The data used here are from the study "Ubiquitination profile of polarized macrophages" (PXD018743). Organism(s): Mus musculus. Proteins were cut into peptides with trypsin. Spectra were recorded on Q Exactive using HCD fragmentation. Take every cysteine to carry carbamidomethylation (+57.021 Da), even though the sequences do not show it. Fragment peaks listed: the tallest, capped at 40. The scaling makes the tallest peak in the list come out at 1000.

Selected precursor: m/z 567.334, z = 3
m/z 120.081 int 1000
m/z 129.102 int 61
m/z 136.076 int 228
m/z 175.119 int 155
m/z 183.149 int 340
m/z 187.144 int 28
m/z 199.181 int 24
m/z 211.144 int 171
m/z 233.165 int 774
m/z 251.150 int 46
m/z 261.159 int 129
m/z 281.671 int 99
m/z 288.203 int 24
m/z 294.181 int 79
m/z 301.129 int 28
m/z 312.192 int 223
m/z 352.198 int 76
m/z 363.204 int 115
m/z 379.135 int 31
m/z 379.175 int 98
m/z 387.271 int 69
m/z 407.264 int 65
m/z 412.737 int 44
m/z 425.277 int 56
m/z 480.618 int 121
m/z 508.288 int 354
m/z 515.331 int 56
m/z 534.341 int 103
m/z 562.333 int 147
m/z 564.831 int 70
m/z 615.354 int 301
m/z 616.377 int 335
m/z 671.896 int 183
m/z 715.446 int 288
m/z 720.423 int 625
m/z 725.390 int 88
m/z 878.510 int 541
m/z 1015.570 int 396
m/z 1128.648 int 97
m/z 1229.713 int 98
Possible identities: {"FLPITLHYVTQVIR": "very strong, 99%"}
Calculated monoisotopic mass: 1698.9821 Da; Share of listed intensity explained: 89%; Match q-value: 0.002; Protein: Multifunctional protein CAD (Cad, B2RQC6); Organism: Mus musculus; Observed mass: 1698.980 Da; Stretches of unproven order: F1-L2
Identified fragments: immonium F at 120.081; immonium Y at 136.076; y1 at 175.119; internal LP-28 at 183.149; internal LP at 211.144; a2 at 233.165; internal LH at 251.150; b2 at 261.159; y2 at 288.203; internal PIT-18 at 294.181; internal HY at 301.129; internal PIT at 312.192; internal TLH at 352.198; y3 at 387.271; internal LPIT at 425.277; y12^3+ at 480.618; y8^2+ at 508.288; y4 at 515.331; internal PITLH at 562.333; y9^2+ at 564.831; y10^2+ at 615.354; y5 at 616.377; y11^2+ at 671.896; y6 at 715.446; y12^2+ at 720.423; y7 at 878.510; y8 at 1015.570; y9 at 1128.648